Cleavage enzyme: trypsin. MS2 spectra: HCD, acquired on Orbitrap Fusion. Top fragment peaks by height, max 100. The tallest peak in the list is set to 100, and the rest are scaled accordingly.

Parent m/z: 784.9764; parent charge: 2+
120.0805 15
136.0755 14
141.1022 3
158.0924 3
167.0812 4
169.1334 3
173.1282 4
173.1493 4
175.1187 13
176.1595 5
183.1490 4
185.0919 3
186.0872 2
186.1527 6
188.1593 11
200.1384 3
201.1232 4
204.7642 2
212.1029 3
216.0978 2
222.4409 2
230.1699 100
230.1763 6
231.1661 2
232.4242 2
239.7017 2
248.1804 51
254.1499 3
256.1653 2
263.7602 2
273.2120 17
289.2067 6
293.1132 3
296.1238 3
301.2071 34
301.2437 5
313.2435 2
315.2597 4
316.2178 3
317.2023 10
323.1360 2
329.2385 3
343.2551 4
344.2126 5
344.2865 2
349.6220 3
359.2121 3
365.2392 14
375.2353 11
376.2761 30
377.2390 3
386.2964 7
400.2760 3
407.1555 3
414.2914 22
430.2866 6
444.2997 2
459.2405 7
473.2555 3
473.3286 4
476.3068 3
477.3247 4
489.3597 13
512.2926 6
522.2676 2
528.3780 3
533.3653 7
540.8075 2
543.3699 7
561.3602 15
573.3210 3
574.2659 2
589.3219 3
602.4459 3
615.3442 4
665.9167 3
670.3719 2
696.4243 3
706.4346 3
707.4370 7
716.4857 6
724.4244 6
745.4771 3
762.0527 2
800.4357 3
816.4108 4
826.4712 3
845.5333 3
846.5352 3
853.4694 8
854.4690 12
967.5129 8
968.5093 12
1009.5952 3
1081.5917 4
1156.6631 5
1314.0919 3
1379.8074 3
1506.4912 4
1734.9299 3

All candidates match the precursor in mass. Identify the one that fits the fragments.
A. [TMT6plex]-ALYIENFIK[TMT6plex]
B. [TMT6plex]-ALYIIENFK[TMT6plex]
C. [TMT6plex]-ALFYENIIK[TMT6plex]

[TMT6plex]-ALFYENIIK[TMT6plex], candidate C.

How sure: near certain, 99%
What each peak is:
- 120.0805: imm F
- 136.0755: imm Y
- 230.1699: cleaved tag
- 273.2120: a1
- 301.2071: b1
- 376.2761: y1
- 386.2964: a2
- 407.1555: int(YEN)
- 414.2914: b2
- 489.3597: y2
- 533.3653: a3
- 561.3602: b3
- 602.4459: y3
- 696.4243: a4
- 716.4857: y4
- 724.4244: b4
- 845.5333: y5
- 846.5352: y5 iso1
- 853.4694: b5
- 967.5129: b6